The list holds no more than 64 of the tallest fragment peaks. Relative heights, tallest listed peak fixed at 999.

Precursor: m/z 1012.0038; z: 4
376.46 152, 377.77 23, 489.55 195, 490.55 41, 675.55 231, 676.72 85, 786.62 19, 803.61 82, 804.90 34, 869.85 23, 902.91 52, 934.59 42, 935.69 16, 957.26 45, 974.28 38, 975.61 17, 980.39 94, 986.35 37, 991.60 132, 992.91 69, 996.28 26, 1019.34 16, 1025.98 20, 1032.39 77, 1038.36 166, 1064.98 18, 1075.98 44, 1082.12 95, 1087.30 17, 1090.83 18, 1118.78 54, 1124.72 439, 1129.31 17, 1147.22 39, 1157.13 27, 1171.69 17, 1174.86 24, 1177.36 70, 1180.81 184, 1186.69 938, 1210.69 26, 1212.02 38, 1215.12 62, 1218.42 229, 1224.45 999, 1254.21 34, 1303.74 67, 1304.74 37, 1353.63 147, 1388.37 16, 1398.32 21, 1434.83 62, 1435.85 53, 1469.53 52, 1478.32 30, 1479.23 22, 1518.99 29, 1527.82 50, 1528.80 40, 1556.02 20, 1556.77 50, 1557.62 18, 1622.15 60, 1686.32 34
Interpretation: TAIYQPQTHPQPAPYGHC[Carbamidomethyl]VTDSGVVYSVGMQWLK[TMT6plex] (prob. 0.90)
PTMs: carbamidomethylation on C18 and a TMT 6/10/11-plex tag on K34; Backbone bonds with an ion: 12 of 33; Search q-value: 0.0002; Protein: Fibronectin (Fn1, P11276); Residues: 291-324; Protein's organism: Mus musculus; Order taken from the database: T1-Q5, P6-Q7, T8-V24
Fragment matches:
376.46: y1
489.55: y2
490.55: y2 isotope
675.55: y3
676.72: y3 isotope
803.61: y4
934.59: y5
935.69: y5 isotope
991.60: y6
1082.12: y27+++
1090.83: y7
1124.72: b20++ or y28+++
1157.13: y29+++
1186.69: b32+++
1303.74: b24++
1353.63: b25++
1434.83: b26++
1478.32: b27++
1518.99: b28-H2O++
1527.82: b28++

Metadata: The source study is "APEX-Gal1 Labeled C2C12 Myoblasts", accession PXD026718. Taxonomy: Mus musculus. Conditions of this sample: strain: C2C12; material: myoblast cells; treatment: APEX-galectin-1 proximity labeling; extract: streptavidin enrichment of biotinylated proteins. Enzymatic digestion was performed using trypsin. Measured on Orbitrap Fusion (CID). The fragment scans are low resolution (about ±0.5 m/z).